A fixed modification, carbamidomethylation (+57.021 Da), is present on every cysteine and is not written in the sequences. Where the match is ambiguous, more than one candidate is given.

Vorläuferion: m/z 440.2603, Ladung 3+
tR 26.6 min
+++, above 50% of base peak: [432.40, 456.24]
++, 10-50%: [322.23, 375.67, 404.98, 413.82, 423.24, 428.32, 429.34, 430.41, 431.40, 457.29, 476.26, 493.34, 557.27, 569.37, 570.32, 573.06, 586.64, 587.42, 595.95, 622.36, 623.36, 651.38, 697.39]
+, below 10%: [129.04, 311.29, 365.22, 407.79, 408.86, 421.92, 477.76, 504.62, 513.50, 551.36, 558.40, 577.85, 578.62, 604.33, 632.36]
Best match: LRGELKEQAFK (confidence 99%)
Monoisotopic mass: 1317.7405 Da | Precursor error: +14.1 ppm | Share of listed intensity explained: 62% | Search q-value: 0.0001
Interpreted peaks: 365.22 [y_3]; 493.34 [y_4]; 622.36 [y_5]; 375.67 [y_6(2+)]; 432.40 [y_7(2+)]; 456.24 [b_4]; 569.37 [b_5]; 697.39 [b_6]; 413.82 [b_7(2+)]; 477.76 [b_8(2+)]; 513.50 [b_9(2+)]; 476.26 [y_4-NH3]; 604.33 [y_5-H2O]; 551.36 [b_5-H2O]; 404.98 [b_7-H2O(2+)]; 577.85 [b_10-H2O(2+)]; 428.32 [a_4]; 457.29 [b_4 13C]; 570.32 [b_5 13C]; 623.36 [y_5 13C]

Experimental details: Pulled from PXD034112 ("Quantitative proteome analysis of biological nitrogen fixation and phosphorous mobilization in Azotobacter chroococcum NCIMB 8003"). Experimental condition: organism: Azotobacter chroococcum; strain: NCIMB 8003; material: cells. Cleaved with trypsin. For these measurements the instrument was Orbitrap Fusion and fragmentation was done by CID. Low-resolution MS/MS; allow 0.5 m/z on fragment masses.